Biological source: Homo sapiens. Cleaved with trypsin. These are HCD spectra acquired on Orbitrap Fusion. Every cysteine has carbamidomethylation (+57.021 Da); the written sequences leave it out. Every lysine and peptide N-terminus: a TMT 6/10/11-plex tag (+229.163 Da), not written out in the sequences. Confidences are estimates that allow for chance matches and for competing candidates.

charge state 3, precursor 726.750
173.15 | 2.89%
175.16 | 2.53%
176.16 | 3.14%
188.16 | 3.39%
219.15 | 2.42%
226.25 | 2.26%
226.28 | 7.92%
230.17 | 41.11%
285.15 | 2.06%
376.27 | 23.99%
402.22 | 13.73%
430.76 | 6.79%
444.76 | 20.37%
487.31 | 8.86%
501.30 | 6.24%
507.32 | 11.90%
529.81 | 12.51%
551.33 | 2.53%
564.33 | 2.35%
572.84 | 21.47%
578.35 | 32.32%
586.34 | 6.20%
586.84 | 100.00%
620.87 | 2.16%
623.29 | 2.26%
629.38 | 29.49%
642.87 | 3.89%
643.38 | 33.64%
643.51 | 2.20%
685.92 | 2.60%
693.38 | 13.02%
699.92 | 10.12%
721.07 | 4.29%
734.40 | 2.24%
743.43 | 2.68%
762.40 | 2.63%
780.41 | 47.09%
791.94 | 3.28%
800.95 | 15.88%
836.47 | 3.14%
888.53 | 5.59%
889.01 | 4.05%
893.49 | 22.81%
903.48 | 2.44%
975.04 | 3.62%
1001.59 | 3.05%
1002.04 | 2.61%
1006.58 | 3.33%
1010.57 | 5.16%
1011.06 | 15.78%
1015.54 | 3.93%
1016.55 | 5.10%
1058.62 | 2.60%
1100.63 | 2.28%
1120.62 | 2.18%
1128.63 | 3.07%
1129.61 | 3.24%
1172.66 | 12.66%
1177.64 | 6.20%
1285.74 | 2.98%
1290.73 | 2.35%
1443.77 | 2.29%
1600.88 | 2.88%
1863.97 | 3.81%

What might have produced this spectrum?
GDKEIGNIISDAMK (confidence 99%)

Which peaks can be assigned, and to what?
586.84 -> b7^2; 780.41 -> y5; 230.17 -> tag ion; 643.38 -> b8^2; 578.35 -> y3; 376.27 -> y1; 893.49 -> y6; 444.76 -> b4^2; 800.95 -> b11^2; 402.22 -> b2; 693.38 -> y4; 1172.66 -> b7; 529.81 -> b6^2; 507.32 -> y2; 699.92 -> b9^2; 487.31 -> internal KE; 501.30 -> b5^2; 1177.64 -> y9; 888.53 -> b4; 721.07 -> precursor-NH3^3; 889.01 -> y12^2; 1006.58 -> y7; 791.94 -> b11-H2O^2; 836.47 -> b12^2; 1001.59 -> b5; 1285.74 -> b8; 1600.88 -> b11; 743.43 -> b10^2; 762.40 -> y5-H2O; 1058.62 -> b6; 1290.73 -> y10; 1120.62 -> y8; 285.15 -> internal IGN

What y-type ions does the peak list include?
y1, y2, y3, y4, y5, y6, y7, y8, y9, y10 and y12.